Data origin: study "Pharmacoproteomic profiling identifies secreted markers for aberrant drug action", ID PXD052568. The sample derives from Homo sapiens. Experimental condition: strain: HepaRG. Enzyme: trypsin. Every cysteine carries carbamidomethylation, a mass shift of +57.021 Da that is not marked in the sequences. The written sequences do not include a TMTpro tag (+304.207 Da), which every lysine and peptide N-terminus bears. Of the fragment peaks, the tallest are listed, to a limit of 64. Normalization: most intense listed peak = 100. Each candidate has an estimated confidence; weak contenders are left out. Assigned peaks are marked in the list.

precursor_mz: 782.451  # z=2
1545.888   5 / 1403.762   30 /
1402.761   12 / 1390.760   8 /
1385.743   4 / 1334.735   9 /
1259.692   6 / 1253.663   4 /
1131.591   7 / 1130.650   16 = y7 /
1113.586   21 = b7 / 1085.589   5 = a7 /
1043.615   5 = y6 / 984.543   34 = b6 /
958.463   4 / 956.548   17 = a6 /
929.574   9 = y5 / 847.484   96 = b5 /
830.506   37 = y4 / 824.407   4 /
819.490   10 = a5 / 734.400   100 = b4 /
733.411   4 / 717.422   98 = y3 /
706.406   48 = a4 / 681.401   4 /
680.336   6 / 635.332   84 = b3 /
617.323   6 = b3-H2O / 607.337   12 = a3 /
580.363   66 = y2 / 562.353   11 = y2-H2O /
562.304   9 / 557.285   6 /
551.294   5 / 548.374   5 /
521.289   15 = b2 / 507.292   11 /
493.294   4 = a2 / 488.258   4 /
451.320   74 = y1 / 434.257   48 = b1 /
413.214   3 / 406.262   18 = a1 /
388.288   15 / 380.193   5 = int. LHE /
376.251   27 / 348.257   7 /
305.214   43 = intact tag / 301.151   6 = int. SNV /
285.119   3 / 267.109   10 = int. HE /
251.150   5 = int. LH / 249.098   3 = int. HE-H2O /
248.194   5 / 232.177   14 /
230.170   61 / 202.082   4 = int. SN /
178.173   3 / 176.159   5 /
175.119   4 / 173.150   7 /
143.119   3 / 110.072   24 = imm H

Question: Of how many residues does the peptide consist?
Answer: Peptide length = 8 residues.

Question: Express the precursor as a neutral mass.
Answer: With 1.00728 as the proton mass, (m/z − 1.00728) × 2 = 1562.887 Da.

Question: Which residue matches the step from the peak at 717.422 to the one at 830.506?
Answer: With a residue mass of 113.084, leucine or isoleucine (L/I) matches the gap of 113.084.

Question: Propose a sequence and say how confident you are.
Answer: ESNVLHEK
Certainty: secure